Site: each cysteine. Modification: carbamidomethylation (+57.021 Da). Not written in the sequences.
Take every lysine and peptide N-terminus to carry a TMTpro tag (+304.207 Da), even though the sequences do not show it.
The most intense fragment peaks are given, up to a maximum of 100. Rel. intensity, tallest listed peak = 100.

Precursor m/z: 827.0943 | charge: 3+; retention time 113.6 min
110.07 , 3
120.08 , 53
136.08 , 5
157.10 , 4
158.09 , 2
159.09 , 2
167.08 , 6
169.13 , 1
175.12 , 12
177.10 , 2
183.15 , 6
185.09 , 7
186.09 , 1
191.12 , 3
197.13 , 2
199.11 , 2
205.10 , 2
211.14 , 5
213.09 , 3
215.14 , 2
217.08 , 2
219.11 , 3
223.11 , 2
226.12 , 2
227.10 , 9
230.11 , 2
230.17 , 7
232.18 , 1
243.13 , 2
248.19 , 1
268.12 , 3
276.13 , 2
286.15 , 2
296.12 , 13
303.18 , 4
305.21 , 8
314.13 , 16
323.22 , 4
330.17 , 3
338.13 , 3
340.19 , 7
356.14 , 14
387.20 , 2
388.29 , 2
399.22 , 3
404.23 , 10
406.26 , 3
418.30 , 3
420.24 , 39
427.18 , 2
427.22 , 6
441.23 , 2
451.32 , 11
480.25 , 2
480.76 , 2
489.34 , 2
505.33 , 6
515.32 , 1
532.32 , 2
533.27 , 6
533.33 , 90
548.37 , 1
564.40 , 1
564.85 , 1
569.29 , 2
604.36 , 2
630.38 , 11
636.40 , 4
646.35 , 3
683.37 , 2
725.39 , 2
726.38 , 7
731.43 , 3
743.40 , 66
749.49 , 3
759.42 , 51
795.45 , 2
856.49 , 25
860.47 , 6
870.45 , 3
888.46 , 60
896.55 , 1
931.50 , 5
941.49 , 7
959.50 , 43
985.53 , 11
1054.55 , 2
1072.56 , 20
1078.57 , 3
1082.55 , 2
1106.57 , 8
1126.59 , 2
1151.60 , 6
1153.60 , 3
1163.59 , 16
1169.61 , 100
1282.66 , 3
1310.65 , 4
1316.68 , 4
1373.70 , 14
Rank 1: DLPEEAFGFPSELPLETQR
Probability correct: 0.99
PTMs: only the fixed ones; Chemical formula: C106[13C]7H172N24[15N]2O36; Mass error: +0.3 ppm; Backbone bonds with an ion: 18 of 18; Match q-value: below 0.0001; Protein match: Sulfate transporter (Slc26a2, Q62273); Position in protein: 15-33
Ions assigned:
imm(F): 120.08
int PS-CO: 157.10
y1-NH3+: 158.09
int PS-H2O: 167.08
y1+: 175.12
int FG-CO: 177.10
int LP-CO: 183.15
int PS: 185.09
int AF-CO: 191.12
int PE-CO: 199.11
int FG: 205.10
int LP: 211.14
int EL-CO: 215.14
int SE: 217.08
int AF: 219.11
int PE: 227.10
int TQ: 230.11
int EL: 243.13
int AFG: 276.13
y2-NH3+: 286.15
int PSE-H2O: 296.12
y2+: 303.18
whole tag: 305.21
int PSE: 314.13
int SEL: 330.17
int PEE-H2O: 338.13
int LPE: 340.19
int PEE: 356.14
y3-NH3+: 387.20
y3+: 404.23
b1+: 420.24
int PEEA: 427.18
int PSEL: 427.22
int PLET: 441.23
a2+: 505.33
b2-H2O+: 515.32
y4+: 533.27
b2+: 533.33
int PLETQ: 569.29
b3+: 630.38
y5+: 646.35
y6-H2O+: 725.39
y6-NH3+: 726.38
a4+: 731.43
y6+: 743.40
b4+: 759.42
y7+: 856.49
a5+: 860.47
b5-H2O+: 870.45
b5+: 888.46
a6+: 931.50
b6-H2O+: 941.49
b6+: 959.50
y8+: 985.53
y9-H2O+: 1054.55
y9+: 1072.56
a7+: 1078.57
b7+: 1106.57
y10-H2O+: 1151.60
b8+: 1163.59
y10+: 1169.61
a9+: 1282.66
b9+: 1310.65
y11+: 1316.68
y12+: 1373.70

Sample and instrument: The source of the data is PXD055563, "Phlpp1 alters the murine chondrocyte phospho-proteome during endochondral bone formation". The sample comes from Mus musculus. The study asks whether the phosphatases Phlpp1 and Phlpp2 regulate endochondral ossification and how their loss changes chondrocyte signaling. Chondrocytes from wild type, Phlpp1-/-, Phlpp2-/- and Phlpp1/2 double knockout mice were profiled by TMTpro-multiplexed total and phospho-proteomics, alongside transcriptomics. Experimental condition: material: chondrocytes; extract: total protein (unenriched); fraction: 06. Enzyme used for proteolysis: trypsin. Instrument used: Orbitrap Fusion Lumos.